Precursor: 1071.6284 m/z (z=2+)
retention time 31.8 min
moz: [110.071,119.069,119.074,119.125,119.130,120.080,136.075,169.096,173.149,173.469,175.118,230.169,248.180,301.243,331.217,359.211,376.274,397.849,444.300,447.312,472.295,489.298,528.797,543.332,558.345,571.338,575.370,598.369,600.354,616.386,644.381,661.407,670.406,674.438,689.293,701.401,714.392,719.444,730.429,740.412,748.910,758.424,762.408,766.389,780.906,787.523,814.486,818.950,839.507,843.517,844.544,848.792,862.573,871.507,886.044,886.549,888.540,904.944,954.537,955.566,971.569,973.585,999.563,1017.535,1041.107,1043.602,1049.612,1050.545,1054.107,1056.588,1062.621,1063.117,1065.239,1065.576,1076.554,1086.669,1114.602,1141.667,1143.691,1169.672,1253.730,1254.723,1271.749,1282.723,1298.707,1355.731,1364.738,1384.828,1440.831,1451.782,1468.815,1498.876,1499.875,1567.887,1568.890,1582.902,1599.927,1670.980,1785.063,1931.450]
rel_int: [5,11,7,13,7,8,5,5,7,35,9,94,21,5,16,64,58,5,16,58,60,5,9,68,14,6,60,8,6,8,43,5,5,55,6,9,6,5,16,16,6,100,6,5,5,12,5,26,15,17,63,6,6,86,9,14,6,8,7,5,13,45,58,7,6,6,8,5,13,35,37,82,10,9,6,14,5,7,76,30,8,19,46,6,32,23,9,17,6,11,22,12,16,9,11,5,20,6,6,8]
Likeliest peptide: [+229.1629]-ELATNIQGLEGIVQAK[+229.1629]
Estimated confidence: secure, 99%
PTMs: a TMT 6/10/11-plex tag on the N-terminus and a TMT 6/10/11-plex tag on K16
Share of listed intensity explained: 78%
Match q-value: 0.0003
Order not fixed by the main ion series: none
Interpreted peaks: 758.424 b5, 230.169 tag ion, 871.507 b6, 1063.117 parent-NH3++, 1143.691 y9, 543.332 b3, 359.211 b1, 844.544 y6, 575.370 y3, 472.295 b2, 376.274 y1, 447.312 y2, 999.563 b7, 674.438 y4, 1271.749 y10, 973.585 y7, 644.381 b4, 1062.621 parent-H2O++, 1056.588 b8, 1298.707 b10, 1169.672 b9, 1355.731 b11, 1468.815 b12, 1599.927 y13, 1254.723 y10-NH3, 1384.828 y11, 843.517 a6, 444.300 a2, 331.217 a1, 740.412 b5-H2O, 1499.875 y12 M+1, 730.429 a5, 1086.669 y8, 558.345 y3-NH3, 971.569 a7, 1498.876 y12, 787.523 y5, 1568.890 b13 M+1, 1451.782 b12-NH3, 1567.887 b13, 1253.730 y10-H2O, 616.386 a4, 1141.667 a9, 1440.831 a12, 1582.902 y13-NH3

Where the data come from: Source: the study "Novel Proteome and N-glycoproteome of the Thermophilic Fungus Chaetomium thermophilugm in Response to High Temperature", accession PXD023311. Source organism: Thermochaetoides thermophila. Conditions of this sample: strain: CGMCC 3.17990; material: mycelium; medium: CCM medium; time: 3 days growth; temperature: 30, 50 and 55 °C mixed in one TMT set; fraction: 8. Protease used: trypsin. Setup: Q Exactive Plus, HCD.